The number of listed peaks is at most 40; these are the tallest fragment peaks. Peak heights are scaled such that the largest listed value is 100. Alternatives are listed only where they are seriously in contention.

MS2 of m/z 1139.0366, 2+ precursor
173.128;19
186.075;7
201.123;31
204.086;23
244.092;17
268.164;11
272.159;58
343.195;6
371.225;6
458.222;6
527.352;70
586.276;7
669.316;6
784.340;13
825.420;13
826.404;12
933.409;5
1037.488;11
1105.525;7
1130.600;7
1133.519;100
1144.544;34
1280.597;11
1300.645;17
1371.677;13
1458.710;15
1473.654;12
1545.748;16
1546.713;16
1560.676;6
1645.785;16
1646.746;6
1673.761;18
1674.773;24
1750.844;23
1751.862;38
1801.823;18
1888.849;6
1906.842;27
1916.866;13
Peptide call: SLAVCEESSARPGGESLQDQTL 0.99
Molecular formula: C92H153N27O38S
Precursor mass error: -0.2 ppm
Cleavages seen: 14 of 21
Protein: cAMP regulated phosphoprotein 21 (ARPP21, H9FP02)
Residues: 68-89
Protein's organism: Macaca mulatta
Neutral mass: 2276.059 Da
Assigned peaks:
173.128;19 <a2>
186.075;7 <unassigned>
201.123;31 <b2>
204.086;23 <unassigned>
244.092;17 <QD internal>
268.164;11 <unassigned>
272.159;58 <b3>
343.195;6 <y3-H2O>
371.225;6 <b4>
458.222;6 <y4-H2O>
527.352;70 <unassigned>
586.276;7 <y5-H2O>
669.316;6 <unassigned>
784.340;13 <unassigned>
825.420;13 <unassigned>
826.404;12 <unassigned>
933.409;5 <unassigned>
1037.488;11 <unassigned>
1105.525;7 <a11>
1130.600;7 <unassigned>
1133.519;100 <b11>
1144.544;34 <y11>
1280.597;11 <unassigned>
1300.645;17 <y12>
1371.677;13 <y13>
1458.710;15 <y14>
1473.654;12 <b15>
1545.748;16 <y15>
1546.713;16 <unassigned>
1560.676;6 <b16>
1645.785;16 <a17>
1646.746;6 <unassigned>
1673.761;18 <b17>
1674.773;24 <y16>
1750.844;23 <unassigned>
1751.862;38 <unassigned>
1801.823;18 <b18>
1888.849;6 <y18-H2O>
1906.842;27 <y18>
1916.866;13 <b19>

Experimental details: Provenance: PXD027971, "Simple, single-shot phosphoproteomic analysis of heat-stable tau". The study's record names Macaca mulatta and Rattus norvegicus. Enzyme: trypsin. Analysis was carried out on Q Exactive.